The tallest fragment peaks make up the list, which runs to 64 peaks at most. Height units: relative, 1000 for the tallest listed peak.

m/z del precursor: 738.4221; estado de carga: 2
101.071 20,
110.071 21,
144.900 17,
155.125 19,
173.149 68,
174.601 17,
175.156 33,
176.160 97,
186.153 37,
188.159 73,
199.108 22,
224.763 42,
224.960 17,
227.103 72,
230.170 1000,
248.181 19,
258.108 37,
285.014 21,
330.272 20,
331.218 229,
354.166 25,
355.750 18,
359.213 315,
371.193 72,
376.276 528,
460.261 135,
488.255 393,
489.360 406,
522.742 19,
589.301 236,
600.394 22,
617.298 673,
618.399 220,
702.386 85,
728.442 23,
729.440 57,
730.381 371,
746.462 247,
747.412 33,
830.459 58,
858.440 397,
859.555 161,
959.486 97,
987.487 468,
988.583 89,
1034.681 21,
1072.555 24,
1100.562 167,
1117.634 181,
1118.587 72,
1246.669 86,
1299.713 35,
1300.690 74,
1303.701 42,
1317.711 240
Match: [+229.1629]-EEEIQELK[+229.1629]
Probability correct: 99%
Explained intensity: 83%
Cleavages seen: 7 of 7
Protein: cGMP-dependent protein kinase 1 (PRKG1, Q13976)
Species: Homo sapiens
Measured neutral mass: 1474.830 Da
Residues the ladder does not order: none
Marked peaks: {"tag ion": 230.170, "b3": 617.298, "y1": 376.276, "b6": 987.487, "y2": 489.360, "b5": 858.440, "b2": 488.255, "b4": 730.381, "b1": 359.213, "y4": 746.462, "a3": 589.301, "a1": 331.218, "y3": 618.399, "y7": 1117.634, "b7": 1100.562, "y5": 859.555, "a2": 460.261, "a6": 959.486, "y6": 988.583, "a4": 702.386, "int EIQ": 371.193, "y4-17": 729.440, "int QE": 258.108, "y4-18": 728.442, "y3-18": 600.394, "Q immonium": 101.071}

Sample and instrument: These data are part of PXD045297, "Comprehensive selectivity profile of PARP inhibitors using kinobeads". The sample originates from Homo sapiens. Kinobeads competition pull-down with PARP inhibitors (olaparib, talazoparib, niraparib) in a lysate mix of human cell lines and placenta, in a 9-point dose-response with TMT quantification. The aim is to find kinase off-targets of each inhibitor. Enzyme used for proteolysis: trypsin.